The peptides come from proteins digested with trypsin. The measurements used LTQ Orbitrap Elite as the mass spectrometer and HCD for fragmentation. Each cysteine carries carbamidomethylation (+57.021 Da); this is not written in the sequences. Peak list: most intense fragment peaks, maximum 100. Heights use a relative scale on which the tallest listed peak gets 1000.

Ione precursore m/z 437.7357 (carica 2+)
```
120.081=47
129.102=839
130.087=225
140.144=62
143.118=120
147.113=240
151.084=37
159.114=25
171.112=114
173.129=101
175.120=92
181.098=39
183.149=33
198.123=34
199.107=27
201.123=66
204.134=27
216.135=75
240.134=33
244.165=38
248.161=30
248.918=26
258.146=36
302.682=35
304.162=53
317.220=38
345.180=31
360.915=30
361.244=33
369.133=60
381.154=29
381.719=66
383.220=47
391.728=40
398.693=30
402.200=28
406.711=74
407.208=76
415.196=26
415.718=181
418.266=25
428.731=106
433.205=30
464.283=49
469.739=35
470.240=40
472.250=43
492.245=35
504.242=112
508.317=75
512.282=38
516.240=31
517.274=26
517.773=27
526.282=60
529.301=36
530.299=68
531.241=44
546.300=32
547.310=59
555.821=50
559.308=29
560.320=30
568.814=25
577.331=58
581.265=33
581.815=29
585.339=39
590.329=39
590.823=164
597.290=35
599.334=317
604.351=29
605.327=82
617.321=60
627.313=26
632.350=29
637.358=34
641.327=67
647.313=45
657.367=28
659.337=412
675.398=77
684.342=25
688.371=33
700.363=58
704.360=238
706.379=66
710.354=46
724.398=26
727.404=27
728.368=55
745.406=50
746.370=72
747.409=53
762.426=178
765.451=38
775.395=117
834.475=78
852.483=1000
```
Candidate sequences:
* VASLAEER 60%
* VASIAEER 30%
The I/L forms fit the peaks equally well.
Observed mass: 873.457 Da
Peak labels under the best match: 143.118 is a2+; 171.112 is b2+; 175.120 is y1+; 240.134 is b3-H2O+; 258.146 is b3+; 304.162 is y2+; 415.196 is y3-H2O+; 428.731 is p-H2O++; 433.205 is y3+; 504.242 is y4+; 617.321 is y5+; 700.363 is b7+; 704.360 is y6+; 775.395 is y7+